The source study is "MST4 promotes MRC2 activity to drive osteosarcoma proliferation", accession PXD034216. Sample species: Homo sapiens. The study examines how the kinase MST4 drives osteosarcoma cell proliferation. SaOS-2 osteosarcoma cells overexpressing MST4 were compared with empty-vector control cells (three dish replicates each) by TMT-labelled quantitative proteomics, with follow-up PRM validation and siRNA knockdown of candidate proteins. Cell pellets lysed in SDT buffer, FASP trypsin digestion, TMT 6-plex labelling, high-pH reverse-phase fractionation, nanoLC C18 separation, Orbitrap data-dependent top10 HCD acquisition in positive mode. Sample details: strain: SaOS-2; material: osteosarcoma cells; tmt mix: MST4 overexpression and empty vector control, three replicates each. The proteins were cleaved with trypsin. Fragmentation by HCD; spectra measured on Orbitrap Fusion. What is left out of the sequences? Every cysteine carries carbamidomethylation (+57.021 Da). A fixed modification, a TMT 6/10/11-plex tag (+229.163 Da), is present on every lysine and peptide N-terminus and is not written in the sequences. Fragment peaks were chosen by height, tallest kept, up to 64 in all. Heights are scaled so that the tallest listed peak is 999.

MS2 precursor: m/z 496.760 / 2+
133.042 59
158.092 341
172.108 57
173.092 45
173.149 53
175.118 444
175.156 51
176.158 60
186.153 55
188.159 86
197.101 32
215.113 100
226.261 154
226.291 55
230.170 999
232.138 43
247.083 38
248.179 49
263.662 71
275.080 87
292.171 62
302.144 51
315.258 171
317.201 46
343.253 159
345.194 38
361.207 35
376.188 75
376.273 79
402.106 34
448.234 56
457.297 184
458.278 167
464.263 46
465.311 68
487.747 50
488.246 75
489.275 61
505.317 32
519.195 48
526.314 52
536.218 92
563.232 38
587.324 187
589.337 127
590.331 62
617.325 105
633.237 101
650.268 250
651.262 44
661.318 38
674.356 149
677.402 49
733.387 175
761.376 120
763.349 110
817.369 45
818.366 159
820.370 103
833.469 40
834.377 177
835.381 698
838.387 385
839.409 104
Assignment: INCGSGR - 0.99
Modifications: only the fixed ones
Chemical formula: C36[13C]4H70N13[15N]O13S
Monoisotopic mass: 991.5072 Da
Intensity explained: 50%
Cleavages seen: 6 of 6
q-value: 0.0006
Protein match: RNA-binding protein 12B (RBM12B, Q8IXT5)
Residues: 917-923
Protein's organism: Homo sapiens
Measured neutral mass: 991.505 Da
Peak assignments:
175.118: y1
232.138: y2
376.188: y4
536.218: y5
650.268: y6
343.253: b1
457.297: b2
617.325: b3
674.356: b4
761.376: b5
158.092: y1-17
215.113: y2-17
302.144: y3-17
519.195: y5-17
633.237: y6-17
315.258: a1
589.337: a3
733.387: a5
487.747: p-18^2
488.246: p-17^2
133.042: imm C(cam)
230.170: cleaved tag